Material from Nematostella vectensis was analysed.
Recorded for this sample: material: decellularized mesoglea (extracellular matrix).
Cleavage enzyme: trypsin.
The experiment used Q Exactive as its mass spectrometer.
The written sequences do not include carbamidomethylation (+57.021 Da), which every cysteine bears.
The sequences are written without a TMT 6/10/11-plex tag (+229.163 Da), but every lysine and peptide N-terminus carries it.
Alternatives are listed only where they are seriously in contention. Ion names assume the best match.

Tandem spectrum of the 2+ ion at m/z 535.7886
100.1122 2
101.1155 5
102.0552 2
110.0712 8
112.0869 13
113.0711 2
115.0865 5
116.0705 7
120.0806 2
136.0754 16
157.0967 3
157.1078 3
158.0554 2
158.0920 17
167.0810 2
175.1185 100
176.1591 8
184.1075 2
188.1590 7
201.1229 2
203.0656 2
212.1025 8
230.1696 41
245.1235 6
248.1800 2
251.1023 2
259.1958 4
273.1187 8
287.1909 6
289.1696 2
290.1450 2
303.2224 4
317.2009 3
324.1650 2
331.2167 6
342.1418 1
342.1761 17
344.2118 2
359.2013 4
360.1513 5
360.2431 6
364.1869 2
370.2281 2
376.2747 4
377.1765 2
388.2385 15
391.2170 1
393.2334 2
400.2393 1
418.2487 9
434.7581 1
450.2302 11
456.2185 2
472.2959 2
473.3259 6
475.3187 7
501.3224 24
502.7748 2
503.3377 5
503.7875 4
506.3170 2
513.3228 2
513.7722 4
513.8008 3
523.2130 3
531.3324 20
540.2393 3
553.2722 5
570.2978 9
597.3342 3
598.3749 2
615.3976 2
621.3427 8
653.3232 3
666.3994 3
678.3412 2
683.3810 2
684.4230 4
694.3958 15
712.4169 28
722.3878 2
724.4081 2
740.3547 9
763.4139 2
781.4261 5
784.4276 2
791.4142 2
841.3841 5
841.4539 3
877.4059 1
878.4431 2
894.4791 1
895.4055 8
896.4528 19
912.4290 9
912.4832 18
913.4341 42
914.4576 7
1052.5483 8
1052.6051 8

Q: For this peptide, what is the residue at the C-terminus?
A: The residue is arginine (R).

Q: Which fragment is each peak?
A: 175.1185 (y1 +R) | 290.1450 (y2 +D) | 377.1765 (y3 +S) | 540.2393 (y4 +Y) | 653.3232 (y5 +L) | 740.3547 (y6 +S) | 331.2167 (b1 +T) | 418.2487 (b2 +S) | 531.3324 (b3 +L) | 694.3958 (b4 +Y) | 781.4261 (b5 +S) | 896.4528 (b6 +D) | 157.1078 (y1-H2O) | 158.0920 (y1-NH3) | 273.1187 (y2-NH3) | 360.1513 (y3-NH3) | 523.2130 (y4-NH3) | 400.2393 (b2-H2O) | 513.3228 (b3-H2O) | 763.4139 (b5-H2O) | 878.4431 (b6-H2O) | 303.2224 (a1) | 503.3377 (a3) | 666.3994 (a4) | 364.1869 (internal SLY) | 112.0869 (imm(R-NH3)) | 136.0754 (imm(Y)) | 230.1696 (cleaved tag)

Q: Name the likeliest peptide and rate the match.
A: TSLYSDR, firm

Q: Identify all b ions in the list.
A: b1, b2, b3, b4, b5 and b6.